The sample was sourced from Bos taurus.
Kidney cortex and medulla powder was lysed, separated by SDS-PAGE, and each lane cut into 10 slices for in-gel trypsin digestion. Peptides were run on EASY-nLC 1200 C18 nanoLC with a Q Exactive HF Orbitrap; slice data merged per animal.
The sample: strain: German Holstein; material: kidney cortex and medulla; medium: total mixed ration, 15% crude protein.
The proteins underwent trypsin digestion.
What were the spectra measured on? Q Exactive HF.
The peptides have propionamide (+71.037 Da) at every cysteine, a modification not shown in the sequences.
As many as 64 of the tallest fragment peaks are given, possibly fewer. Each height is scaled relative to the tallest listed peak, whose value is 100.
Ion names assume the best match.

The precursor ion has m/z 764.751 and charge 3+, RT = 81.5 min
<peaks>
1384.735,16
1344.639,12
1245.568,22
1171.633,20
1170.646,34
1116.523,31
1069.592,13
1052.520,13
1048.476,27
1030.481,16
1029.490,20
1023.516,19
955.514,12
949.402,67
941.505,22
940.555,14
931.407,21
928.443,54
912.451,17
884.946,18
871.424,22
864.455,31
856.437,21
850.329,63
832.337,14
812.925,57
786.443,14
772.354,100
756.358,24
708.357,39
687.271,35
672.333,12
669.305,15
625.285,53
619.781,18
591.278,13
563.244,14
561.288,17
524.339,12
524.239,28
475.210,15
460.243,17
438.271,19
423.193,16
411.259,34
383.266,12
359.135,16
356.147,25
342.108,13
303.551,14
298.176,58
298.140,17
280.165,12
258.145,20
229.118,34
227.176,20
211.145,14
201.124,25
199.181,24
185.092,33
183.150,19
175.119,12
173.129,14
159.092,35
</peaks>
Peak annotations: 438.271 (y3 +YKK), 940.555 (y7), 1069.592 (y8 +E), 1170.646 (y9 +T), 1384.735 (y11 +DV), 812.925 (y13²⁺ +PE(+14.02)), 856.437 (y14²⁺ +S), 884.946 (y15²⁺ +G), 941.505 (y16²⁺ +L), 185.092 (b2 +SP), 298.176 (b3 +I), 411.259 (b4 +I), 524.339 (b5 +L), 1023.516 (b10), 280.165 (b3-H2O), 383.266 (a4), 258.145 (int. LGS), 356.147 (int. PE(+14.02)D)
Peptide: SPIILGSPE(+14.02)DVTEFLEIYKK, probability 85%; alternatively other, probability 15%
Mods: methylation on E9
Formula: C107H170N22O33
Theoretical neutral mass: 2291.2301 Da
Intensity explained: 28%
Backbone bonds with an ion: 12 of 19
Measured neutral mass: 2291.231 Da
Stretches of unproven order: S1-P2, P8-E9, F14-I17, Y18-K20